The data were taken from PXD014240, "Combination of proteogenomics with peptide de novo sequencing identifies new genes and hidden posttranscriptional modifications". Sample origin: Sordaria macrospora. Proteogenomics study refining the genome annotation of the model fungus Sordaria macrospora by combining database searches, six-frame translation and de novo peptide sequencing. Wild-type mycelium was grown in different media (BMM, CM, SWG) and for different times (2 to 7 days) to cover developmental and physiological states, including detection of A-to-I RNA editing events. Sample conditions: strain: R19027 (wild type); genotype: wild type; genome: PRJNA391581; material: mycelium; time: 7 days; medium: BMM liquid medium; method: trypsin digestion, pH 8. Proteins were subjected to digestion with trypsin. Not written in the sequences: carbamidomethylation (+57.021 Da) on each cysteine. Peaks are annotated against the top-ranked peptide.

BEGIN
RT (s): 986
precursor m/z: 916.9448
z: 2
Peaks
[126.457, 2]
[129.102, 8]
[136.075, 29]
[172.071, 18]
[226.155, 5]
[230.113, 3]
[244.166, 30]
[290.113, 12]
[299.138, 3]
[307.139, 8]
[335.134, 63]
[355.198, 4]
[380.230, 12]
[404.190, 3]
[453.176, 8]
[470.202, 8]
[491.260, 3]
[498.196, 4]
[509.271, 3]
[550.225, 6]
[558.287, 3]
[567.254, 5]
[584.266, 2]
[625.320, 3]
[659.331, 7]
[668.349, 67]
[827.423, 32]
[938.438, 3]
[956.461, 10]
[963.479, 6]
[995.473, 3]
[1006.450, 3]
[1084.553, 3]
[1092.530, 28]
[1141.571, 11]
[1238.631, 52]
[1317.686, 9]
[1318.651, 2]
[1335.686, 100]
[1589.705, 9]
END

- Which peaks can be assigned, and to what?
  244.166 y2
558.287 y5
659.331 y6
827.423 y8
956.461 y9
1084.553 y10
1141.571 y11
1238.631 y12
1335.686 y13
668.349 y13++
172.071 b2
335.134 b3
498.196 b4
1006.450 b9
1589.705 b15
129.102 y1-H2O
226.155 y2-H2O
355.198 y3-H2O
1317.686 y13-H2O
1318.651 y13-NH3
307.139 a3
470.202 a4
230.113 ATG internal
380.230 PPGK internal
509.271 PPGKE internal
584.266 PATGQE internal
136.075 imm(Y)

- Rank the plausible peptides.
  GNYYPPGKEPATGQEPK [0.99]

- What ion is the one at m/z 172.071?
  m/z 172.071 corresponds to b2, i.e. the first 2 residues (GN), charge 1+.

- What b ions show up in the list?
  b2, b3, b4, b9 and b15.

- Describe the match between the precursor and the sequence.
  m/z calculated: 916.9443. Resulting error: +0.5 ppm.

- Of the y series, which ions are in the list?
  y2, y5, y6, y8, y9, y10, y11, y12 and y13.